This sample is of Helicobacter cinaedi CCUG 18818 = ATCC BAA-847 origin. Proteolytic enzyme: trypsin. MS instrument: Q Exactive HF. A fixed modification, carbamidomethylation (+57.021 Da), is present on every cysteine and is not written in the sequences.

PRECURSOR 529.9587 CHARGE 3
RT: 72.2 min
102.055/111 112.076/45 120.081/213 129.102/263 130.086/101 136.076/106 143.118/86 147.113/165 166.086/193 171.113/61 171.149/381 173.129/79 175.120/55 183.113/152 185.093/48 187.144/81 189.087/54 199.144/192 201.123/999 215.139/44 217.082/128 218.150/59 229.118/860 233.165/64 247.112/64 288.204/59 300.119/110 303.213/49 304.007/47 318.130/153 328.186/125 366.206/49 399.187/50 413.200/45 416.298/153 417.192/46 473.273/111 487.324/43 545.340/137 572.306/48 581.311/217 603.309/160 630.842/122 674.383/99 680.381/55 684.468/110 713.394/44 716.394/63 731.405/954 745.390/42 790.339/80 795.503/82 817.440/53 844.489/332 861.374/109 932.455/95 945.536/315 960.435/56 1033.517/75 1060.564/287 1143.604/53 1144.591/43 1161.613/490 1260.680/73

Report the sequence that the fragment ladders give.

The precursor sits at m/z 529.9587 with charge 3+, so the neutral mass is 1586.854 Da.

y series (read from the C-terminus; start 19.018, water plus a proton):
y1 147.113: +128.095 = K
y2 303.213: +156.100 = R
y3 416.298: +113.085 = L/I
y4 545.340: +129.042 = E
y5 674.383: +129.043 = E
y6 731.405: +57.022 = G
y7 844.489: +113.084 = L/I
y8 945.536: +101.047 = T
y9 1060.564: +115.028 = possibly D
y10 1161.613: +101.049 = T
y11 1260.680: +99.067 = V
From: last y ion; to: whole peptide (MH+); difference: 327.18 = a gap of unknown composition

Here is the b series, read from the N-terminus and starting from a proton (1.007):
b2 229.118: +228.111 = a gap consistent with D + L/I, or E + V, or M + P
b3 328.186: +99.068 = V

The steps fix [gap 228.111]VVT[gap 115.028]TLGEELRK, where a mass stands for residues that they leave open. L stands for leucine or isoleucine, which have the same mass.

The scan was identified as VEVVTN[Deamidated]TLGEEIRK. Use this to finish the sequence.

228.111 = VE (calculated 228.111)
115.028 = N[Deamidated] (calculated 115.027)
Peptide mass: 1586.852 Da (calculated).

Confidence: high
Peak assignments:
* 147.113 = y1
* 303.213 = y2
* 416.298 = y3
* 545.340 = y4
* 674.383 = y5
* 731.405 = y6
* 366.206 = y6^2+
* 844.489 = y7
* 945.536 = y8
* 473.273 = y8^2+
* 1060.564 = y9
* 1161.613 = y10
* 581.311 = y10^2+
* 1260.680 = y11
* 630.842 = y11^2+
* 680.381 = y12^2+
* 229.118 = b2
* 328.186 = b3
* 129.102 = y1-H2O
* 130.086 = y1-NH3
* 713.394 = y6-H2O
* 1143.604 = y10-H2O
* 1144.591 = y10-NH3
* 572.306 = y10-H2O^2+
* 201.123 = a2
* 143.118 = int. LG-CO
* 171.113 = int. LG
* 171.149 = int. VV-CO
* 187.144 = int. TL-CO
* 189.087 = int. TN[Deamidated]-CO
* 199.144 = int. VV
* 215.139 = int. TL
* 217.082 = int. TN[Deamidated]
* 300.119 = int. TN[Deamidated]T-H2O
* 318.130 = int. TN[Deamidated]T
* 102.055 = Imm-E